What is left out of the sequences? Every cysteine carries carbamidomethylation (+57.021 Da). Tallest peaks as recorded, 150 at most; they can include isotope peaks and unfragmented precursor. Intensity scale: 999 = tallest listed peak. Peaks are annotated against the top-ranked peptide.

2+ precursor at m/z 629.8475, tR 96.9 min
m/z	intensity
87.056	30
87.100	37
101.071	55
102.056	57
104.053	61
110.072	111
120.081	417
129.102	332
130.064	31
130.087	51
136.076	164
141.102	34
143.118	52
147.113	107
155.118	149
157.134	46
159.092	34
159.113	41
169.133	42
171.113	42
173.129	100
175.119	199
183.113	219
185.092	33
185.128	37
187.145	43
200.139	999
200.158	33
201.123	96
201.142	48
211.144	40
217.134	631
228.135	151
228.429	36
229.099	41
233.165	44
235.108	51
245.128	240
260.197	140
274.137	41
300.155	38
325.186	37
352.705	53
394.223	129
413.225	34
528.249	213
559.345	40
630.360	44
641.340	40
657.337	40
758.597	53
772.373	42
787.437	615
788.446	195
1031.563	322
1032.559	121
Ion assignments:
87.056 a1
104.053 M immonium
120.081 F immonium
129.102 y1-H2O
130.087 y1-NH3
147.113 y1
157.134 int LA-CO
185.128 int LA
200.139 a2
201.142 a2+i
211.144 int LP
217.134 int PF-CO
228.135 b2
229.099 int PM
245.128 int PF
260.197 y2
300.155 int LAD
325.186 b3
394.223 y7²⁺
528.249 int PMLAD
559.345 y5
787.437 y7
788.446 y7+i
1031.563 y9
1032.559 y9+i
Match: NLPFPMLADIK (50%) or NLPFPMLADLK (50%)
Observed mass: 1257.680 Da

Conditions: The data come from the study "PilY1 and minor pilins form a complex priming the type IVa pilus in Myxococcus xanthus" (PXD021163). The sample was prepared from Myxococcus xanthus DK 1622. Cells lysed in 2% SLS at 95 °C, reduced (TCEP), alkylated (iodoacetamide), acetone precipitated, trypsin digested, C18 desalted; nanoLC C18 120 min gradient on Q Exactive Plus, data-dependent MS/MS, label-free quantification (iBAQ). The sample: strain: DK1622 derivative. Enzyme: trypsin.